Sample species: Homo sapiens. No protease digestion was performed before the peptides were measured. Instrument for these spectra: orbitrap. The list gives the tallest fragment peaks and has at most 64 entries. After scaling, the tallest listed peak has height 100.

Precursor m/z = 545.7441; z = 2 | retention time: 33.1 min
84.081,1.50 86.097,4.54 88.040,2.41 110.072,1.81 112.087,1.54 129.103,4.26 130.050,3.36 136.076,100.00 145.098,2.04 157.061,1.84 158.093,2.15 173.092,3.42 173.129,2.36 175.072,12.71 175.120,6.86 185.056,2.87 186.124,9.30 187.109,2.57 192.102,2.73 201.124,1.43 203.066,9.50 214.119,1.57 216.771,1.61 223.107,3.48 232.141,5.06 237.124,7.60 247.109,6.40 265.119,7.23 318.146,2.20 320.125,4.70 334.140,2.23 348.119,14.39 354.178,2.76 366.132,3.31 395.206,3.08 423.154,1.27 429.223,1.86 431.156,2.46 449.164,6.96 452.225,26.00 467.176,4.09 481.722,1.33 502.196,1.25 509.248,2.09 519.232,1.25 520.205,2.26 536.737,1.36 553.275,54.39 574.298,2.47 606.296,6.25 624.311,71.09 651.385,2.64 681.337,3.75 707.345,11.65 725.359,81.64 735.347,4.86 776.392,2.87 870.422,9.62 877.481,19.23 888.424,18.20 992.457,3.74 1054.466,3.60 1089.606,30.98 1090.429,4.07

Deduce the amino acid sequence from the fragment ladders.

With a charge of 2+, the precursor at m/z 545.7441 amounts to 1089.474 Da as a neutral molecule.

From a start of water plus a proton (19.018), the y ions read from the C-terminal end:
y1 175.120: +156.102 = R
y2 232.141: +57.021 = G
y3 395.206: +163.065 = Y
y4 452.225: +57.019 = G
y5 553.275: +101.050 = T
y6 624.311: +71.036 = A
y7 725.359: +101.048 = T
y8 888.424: +163.065 = Y
Last y ion to MH+: 202.06 = perhaps D + S (order unknown)

b series (read from the N-terminus; start 1.007, a proton):
b2 203.066: +202.059 = perhaps A + M, or C + V, or D + S (order unknown)
b3 366.132: +163.066 = Y
b4 467.176: +101.044 = T

Putting the steps together: <202.059>YTATGYGR. This is not a full sequence.

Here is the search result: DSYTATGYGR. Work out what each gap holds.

- DS: calculated 202.059, observed 202.059
Total: 1089.473 Da calculated, 1089.474 Da from the precursor.

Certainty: very strong, 99%
Ion assignments:
y1: 175.120
y2: 232.141
y3: 395.206
y4: 452.225
y5: 553.275
y6: 624.311
y7: 725.359
y8: 888.424
b2: 203.066
b3: 366.132
b4: 467.176
y1-NH3: 158.093
y6-H2O: 606.296
y7-H2O: 707.345
y7-H2O 2+: 354.178
y8-H2O: 870.422
b2-H2O: 185.056
b3-H2O: 348.119
b4-H2O: 449.164
b5-H2O: 520.205
a1: 88.040
a2: 175.072
parent-H2O 2+: 536.737
int. TA-CO: 145.098
int. TA: 173.092
int. YT-CO: 237.124
int. YT-H2O: 247.109
int. YT: 265.119
immonium R-NH3: 112.087
immonium Y: 136.076